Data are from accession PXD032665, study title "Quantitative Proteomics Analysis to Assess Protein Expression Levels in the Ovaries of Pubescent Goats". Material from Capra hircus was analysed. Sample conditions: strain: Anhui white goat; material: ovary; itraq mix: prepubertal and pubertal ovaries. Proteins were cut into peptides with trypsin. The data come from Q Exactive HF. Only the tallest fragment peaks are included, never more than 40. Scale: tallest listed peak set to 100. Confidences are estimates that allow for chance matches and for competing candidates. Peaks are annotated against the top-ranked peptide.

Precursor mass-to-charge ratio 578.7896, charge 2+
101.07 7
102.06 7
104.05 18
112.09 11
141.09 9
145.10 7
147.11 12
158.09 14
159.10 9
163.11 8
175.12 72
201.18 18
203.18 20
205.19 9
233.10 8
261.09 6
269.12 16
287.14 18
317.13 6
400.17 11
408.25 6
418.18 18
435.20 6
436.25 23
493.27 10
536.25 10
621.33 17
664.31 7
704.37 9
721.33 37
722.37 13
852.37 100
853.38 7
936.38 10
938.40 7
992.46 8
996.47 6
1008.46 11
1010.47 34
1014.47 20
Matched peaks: 175.12 = y1; 435.20 = y3; 536.25 = y4; 664.31 = y5; 721.33 = y6; 436.25 = b1; 493.27 = b2; 621.33 = b3; 722.37 = b4; 158.09 = y1-17; 287.14 = y2-17; 418.18 = y3-17; 704.37 = b4-18; 408.25 = a1; 233.10 = internal TM; 261.09 = internal ME; 101.07 = immonium Q; 102.06 = immonium E; 104.05 = immonium M; 112.09 = immonium R-17
Leading candidate: [iTRAQ8plex]-MGQTMER
Est. probability: 99%
Other possibilities: none found
PTMs: an iTRAQ 8-plex tag on the N-terminus
Intensity explained: 49%
Residues the ladder does not order: M5-E6